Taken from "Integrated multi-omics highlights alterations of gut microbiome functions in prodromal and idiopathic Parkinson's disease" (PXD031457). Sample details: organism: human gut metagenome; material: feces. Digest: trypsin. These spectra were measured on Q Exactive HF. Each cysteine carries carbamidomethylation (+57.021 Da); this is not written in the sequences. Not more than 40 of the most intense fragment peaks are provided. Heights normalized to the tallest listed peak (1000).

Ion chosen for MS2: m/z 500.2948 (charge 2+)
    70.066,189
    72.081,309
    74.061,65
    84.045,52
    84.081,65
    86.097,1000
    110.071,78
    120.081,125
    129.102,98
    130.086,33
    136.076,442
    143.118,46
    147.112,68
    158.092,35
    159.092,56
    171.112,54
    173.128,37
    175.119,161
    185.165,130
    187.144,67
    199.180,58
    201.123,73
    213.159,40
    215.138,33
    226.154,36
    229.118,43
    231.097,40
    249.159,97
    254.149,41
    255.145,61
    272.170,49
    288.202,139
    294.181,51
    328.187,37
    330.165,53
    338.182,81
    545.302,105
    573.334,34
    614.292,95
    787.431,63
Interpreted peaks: 175.119 -> y1 +R, 288.202 -> y2 +I, 573.334 -> y5 +AVD, 787.431 -> y7 +DV, 213.159 -> b2 +VL, 328.187 -> b3 +D, 158.092 -> y1-NH3, 185.165 -> a2, 143.118 -> int. VA-CO, 171.112 -> int. VA, 201.123 -> int. LD-CO, 229.118 -> int. LD, 72.081 -> imm. V, 86.097 -> imm. L/I
Best hit: VLDVAVDIR [likely]; VLDVAVDLR [unlikely]